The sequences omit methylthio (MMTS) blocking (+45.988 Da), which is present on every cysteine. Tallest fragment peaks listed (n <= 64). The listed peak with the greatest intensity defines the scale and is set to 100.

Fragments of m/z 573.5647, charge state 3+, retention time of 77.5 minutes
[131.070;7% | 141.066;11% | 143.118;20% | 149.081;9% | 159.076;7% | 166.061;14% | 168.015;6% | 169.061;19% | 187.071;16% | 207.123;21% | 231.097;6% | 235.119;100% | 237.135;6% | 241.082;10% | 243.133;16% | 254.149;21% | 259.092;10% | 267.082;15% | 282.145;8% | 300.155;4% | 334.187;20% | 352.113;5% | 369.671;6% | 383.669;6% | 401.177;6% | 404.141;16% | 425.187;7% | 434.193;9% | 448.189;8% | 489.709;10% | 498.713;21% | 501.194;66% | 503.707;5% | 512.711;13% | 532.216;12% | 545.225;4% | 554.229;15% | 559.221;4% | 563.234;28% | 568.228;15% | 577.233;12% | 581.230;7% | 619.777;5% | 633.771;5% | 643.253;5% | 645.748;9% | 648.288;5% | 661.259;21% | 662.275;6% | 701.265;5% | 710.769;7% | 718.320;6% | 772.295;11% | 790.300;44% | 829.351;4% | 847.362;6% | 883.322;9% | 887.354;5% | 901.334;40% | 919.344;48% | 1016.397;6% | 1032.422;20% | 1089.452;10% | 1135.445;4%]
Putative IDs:
1. EGLEEEMERDPHVC (prob. 0.99)
Modified residues: only the fixed ones; Calculated mass: 1717.6746 Da; Precursor mass error: -1.3 ppm; Matched intensity: 24%; Backbone bonds with an ion: 8 of 13; From protein: pyruvate dehydrogenase (acetyl-transferring) (AXG93_1112s1030, A0A176WAH0); Location: 102-115; Cleavage: one end was not made by the enzyme
Explained peaks: a2 at 159.076, y1 at 168.015, b2-H2O at 169.061, b2 at 187.071, y2 at 267.082, b3-H2O at 282.145, b3 at 300.155, int. PHV at 334.187, int. ERD at 401.177, y3 at 404.141, y4 at 501.194, int. MERD at 532.216, y9++ at 581.230, y10++ at 645.748, y11-H2O++ at 701.265

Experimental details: Species of origin: Marchantia polymorpha. enzyme=trypsin. The mass spectrometer used was Orbitrap Exploris 480, with HCD as the fragmentation method.